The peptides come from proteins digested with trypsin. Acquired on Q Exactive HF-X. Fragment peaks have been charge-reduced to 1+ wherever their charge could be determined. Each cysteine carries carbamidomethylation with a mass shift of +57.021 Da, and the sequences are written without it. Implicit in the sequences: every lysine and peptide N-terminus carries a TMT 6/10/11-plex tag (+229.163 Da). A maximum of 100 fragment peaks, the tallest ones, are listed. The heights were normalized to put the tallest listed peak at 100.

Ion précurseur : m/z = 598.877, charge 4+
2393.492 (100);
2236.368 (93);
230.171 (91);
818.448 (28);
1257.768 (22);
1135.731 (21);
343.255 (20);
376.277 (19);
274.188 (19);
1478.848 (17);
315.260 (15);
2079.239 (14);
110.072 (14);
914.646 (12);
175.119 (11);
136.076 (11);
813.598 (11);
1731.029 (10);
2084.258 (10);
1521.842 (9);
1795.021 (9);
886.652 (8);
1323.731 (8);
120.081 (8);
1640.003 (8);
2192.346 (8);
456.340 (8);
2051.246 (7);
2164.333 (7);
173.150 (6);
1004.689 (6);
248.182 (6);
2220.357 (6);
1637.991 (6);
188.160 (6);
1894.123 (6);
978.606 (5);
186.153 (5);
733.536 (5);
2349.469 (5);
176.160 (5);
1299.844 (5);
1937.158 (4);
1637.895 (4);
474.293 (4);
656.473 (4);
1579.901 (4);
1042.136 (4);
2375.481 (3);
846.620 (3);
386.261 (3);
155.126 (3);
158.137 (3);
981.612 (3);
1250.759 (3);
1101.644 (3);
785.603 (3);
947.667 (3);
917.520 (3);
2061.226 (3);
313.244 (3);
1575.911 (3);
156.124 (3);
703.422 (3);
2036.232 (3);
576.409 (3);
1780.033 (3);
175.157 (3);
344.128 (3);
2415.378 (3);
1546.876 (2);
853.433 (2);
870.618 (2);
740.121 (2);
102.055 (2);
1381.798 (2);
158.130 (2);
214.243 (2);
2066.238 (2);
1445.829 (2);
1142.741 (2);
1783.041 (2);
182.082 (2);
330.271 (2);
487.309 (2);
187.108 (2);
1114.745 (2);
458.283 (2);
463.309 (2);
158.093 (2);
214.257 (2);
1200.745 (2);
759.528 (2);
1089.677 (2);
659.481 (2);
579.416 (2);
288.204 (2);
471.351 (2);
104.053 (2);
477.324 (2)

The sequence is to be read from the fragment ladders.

Charge 4+ and m/z 598.877 put the neutral mass of the precursor at 2391.479 Da.

y series read C-terminus first; origin at water plus a proton (19.018):
y1 376.277: +357.259 = K(+229.16)
y2 733.536: +357.259 = K(+229.16)
y3 846.620: +113.084 = L/I
y4 947.667: +101.047 = T
y5 1004.689: +57.022 = G
y6 1135.731: +131.042 = M
y7 1250.759: +115.028 = D
y8 1381.798: +131.039 = M
y9 1478.848: +97.050 = P
y10 1579.901: +101.053 = T
y11 1937.158: +357.257 = K(+229.16)
MH+ exceeds the last y ion by 455.33, corresponding to maybe L/I + L/I, after taking off the terminal +229.16

The b series is read from the N-terminus and starts from a proton (1.007):
b1 343.255: +342.248 = L/I with the terminal +229.16
b2 456.340: +113.085 = L/I
b3 813.598: +357.258 = K(+229.16)
b4 914.646: +101.048 = T
b6 1142.741: +228.095 = a gap, perhaps D + L/I, or E + V, or M + P, or N + N
b7 1257.768: +115.027 = D
b9 1445.829: +188.061 = a gap, perhaps G + M, or S + T
b10 1546.876: +101.047 = T
The gap from the last b ion to the whole peptide (MH+, less water) is 827.60, which corresponds to a gap (residues unknown)

Match: IIKTPMDMGTIKK, calculated mass 2391.477 Da. Note that the steps do not separate L from I.

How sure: 99%
Annotated peaks: 104.053 is M immonium; 230.171 is cleaved tag; 315.260 is a1+; 343.255 is b1+; 344.128 is int(PMD); 376.277 is y1+; 456.340 is b2+; 733.536 is y2+; 785.603 is a3+; 813.598 is b3+; 846.620 is y3+; 886.652 is a4+; 914.646 is b4+; 947.667 is y4+; 1004.689 is y5+; 1114.745 is a6+; 1135.731 is y6+; 1142.741 is b6+; 1250.759 is y7+; 1257.768 is b7+; 1381.798 is y8+; 1445.829 is b9+; 1478.848 is y9+; 1546.876 is b10+; 1579.901 is y10+; 1937.158 is y11+